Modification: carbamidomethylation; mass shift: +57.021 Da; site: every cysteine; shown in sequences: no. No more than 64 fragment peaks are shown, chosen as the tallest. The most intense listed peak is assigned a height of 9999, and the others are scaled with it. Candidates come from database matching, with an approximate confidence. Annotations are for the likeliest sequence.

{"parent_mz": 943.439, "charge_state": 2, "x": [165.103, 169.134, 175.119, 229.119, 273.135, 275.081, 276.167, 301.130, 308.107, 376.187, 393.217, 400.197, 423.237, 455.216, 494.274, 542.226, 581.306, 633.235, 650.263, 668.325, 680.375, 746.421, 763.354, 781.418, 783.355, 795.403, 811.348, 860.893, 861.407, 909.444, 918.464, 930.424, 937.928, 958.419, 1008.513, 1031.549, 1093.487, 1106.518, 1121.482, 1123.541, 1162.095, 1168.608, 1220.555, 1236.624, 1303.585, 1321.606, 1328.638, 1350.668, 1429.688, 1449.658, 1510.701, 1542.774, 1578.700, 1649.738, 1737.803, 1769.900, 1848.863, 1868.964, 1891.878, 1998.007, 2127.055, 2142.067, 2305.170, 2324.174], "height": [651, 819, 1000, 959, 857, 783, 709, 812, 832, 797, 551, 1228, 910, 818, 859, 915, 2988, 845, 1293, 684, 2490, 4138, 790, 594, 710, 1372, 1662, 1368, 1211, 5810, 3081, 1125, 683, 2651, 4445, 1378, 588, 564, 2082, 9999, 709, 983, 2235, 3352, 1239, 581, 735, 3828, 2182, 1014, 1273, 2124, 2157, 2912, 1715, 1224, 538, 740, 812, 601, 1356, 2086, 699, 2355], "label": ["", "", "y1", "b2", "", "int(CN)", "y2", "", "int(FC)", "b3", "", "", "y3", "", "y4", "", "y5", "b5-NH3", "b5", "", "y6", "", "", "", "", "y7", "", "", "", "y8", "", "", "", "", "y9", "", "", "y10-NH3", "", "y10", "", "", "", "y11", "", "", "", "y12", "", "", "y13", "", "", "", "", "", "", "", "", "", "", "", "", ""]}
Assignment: LDFCNLDVNDVSAFTR
Chance of being right: 99%
PTMs: only the fixed ones
Molecular formula: C81H124N22O28S
Cleavages seen: 14 of 15
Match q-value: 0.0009

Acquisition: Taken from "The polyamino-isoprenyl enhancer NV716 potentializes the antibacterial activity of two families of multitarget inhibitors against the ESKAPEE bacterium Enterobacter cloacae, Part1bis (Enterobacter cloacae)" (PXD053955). The sample originates from Enterobacter cloacae. The peptides come from proteins digested with trypsin. The mass spectrometer was Q Exactive Plus. Fragment m/z values are singly charged equivalents where a charge could be assigned, and as recorded otherwise.